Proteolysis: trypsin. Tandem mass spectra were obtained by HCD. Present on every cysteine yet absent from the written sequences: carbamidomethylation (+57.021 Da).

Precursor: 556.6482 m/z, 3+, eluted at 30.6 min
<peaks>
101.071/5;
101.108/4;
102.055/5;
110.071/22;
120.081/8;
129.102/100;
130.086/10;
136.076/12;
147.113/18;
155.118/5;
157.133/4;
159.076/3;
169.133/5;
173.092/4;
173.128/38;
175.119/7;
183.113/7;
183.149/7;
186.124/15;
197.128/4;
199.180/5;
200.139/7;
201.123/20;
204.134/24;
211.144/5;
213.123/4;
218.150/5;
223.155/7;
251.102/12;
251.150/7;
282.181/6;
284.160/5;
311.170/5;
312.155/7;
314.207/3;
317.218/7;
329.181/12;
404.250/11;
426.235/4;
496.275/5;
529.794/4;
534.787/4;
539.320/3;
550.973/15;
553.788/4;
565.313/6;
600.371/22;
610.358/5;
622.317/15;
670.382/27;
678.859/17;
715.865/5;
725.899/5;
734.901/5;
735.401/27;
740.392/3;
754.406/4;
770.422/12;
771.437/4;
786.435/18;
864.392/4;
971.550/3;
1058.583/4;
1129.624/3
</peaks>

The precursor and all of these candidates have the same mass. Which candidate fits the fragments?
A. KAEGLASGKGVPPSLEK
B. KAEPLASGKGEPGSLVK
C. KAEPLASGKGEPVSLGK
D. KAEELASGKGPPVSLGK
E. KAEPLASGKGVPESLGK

Option: C; peptide: KAEPLASGKGEPVSLGK.

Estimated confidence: very strong
Marked peaks:
147.113,y1
204.134,y2
317.218,y3
404.250,y4
600.371,y6
786.435,y8
971.550,y10
1058.583,y11
529.794,y11²⁺
1129.624,y12
565.313,y12²⁺
670.382,y14²⁺
734.901,y15²⁺
770.422,y16²⁺
200.139,b2
329.181,b3
426.235,b4
539.320,b5
610.358,b6
754.406,b8
534.787,b11²⁺
129.102,y1-H2O
130.086,y1-NH3
186.124,y2-H2O
725.899,y15-H2O²⁺
183.113,b2-NH3
311.170,b3-H2O
312.155,b3-NH3
101.108,a1
550.973,parent-NH3³⁺
282.181,internal-PLA
284.160,internal-PVS
102.055,imm(E)